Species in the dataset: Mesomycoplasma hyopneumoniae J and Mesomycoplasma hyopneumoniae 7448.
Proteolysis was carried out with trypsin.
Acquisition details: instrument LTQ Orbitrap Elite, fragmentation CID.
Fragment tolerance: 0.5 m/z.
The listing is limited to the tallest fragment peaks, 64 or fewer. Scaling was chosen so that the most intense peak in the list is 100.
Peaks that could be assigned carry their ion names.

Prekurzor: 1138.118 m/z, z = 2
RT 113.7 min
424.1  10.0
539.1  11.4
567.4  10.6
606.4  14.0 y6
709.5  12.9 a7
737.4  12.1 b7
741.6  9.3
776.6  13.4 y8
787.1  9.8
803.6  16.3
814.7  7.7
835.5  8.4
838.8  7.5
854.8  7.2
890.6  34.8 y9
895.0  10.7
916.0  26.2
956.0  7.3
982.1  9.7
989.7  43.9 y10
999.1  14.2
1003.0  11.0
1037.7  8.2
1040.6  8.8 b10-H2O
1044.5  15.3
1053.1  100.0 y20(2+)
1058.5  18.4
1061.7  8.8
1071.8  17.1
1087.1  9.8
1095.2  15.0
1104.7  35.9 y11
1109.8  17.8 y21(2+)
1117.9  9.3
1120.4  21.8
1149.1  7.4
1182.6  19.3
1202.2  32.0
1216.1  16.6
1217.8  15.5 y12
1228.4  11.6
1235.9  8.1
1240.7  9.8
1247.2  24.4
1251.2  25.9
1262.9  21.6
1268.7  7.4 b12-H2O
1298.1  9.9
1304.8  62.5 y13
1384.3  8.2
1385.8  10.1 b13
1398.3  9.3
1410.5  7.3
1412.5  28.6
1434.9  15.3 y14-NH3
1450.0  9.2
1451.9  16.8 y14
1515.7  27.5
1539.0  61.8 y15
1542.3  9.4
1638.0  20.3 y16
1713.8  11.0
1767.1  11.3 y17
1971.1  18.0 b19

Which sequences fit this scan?
GLPQIEVSFSIDVNGITTVSAK
How sure: 99%

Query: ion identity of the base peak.
m/z 1053.1, ion y20(2+), the last 20 residues (PQIEVSFSIDVNGITTVSAK), charge 2+.